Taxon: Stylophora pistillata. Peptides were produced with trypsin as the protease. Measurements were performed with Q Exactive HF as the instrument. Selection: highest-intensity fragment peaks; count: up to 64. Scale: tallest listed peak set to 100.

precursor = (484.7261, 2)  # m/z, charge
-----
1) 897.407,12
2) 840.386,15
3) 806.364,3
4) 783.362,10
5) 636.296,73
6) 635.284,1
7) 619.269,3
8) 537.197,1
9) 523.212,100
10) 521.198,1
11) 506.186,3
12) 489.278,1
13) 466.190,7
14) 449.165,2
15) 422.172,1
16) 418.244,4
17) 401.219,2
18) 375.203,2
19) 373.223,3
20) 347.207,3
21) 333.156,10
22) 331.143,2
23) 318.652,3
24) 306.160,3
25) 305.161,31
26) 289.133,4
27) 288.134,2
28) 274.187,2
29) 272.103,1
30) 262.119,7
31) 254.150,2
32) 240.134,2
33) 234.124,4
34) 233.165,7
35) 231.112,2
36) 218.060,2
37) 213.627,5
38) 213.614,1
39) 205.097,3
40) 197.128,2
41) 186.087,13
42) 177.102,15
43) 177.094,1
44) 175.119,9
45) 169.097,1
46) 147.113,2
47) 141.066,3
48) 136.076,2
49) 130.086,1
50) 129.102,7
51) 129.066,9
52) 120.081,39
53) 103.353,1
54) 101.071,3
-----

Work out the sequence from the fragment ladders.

The uncharged mass of the precursor at m/z 484.7261 (2+) is 967.438 Da.

From the C-terminus, the y series, with water plus one proton (19.018) as its origin:
y1 175.119: +156.101 = R
y2 306.160: +131.041 = M
y3 466.190: +160.030 = C(+57.02)
y4 523.212: +57.022 = G
y5 636.296: +113.084 = L/I
y6 783.362: +147.066 = F
y7 840.386: +57.024 = G
y8 897.407: +57.021 = G
Mass difference, last y ion to MH+: 71.04 = A

The b ions, taken from the N-terminus, build up from a proton (1.007):
b(n) 129.066: +128.059 = tentatively Q, or A + G, order unknown
b(n) 186.087: +57.021 = G
b(n) 333.156: +147.069 = F

For the matched peptide, AGGFIGC[Carbamidomethyl]MR, the calculated mass is 967.437 Da. The masses do not tell L from I, so that choice is not read from the ladders.

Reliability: 99%
Ion assignments: 101.071 a2+ | 120.081 imm(F) | 129.066 b2+ | 175.119 y1+ | 177.102 int. GF-CO | 186.087 b3+ | 205.097 int. GF | 218.060 int. GC[Carbamidomethyl] | 262.119 int. GGF | 289.133 y2-NH3+ | 305.161 a4+ | 306.160 y2+ | 318.652 y5++ | 331.143 int. IGC[Carbamidomethyl] | 333.156 b4+ | 375.203 int. GGFI | 449.165 y3-NH3+ | 466.190 y3+ | 506.186 y4-NH3+ | 523.212 y4+ | 619.269 y5-NH3+ | 636.296 y5+ | 783.362 y6+ | 840.386 y7+ | 897.407 y8+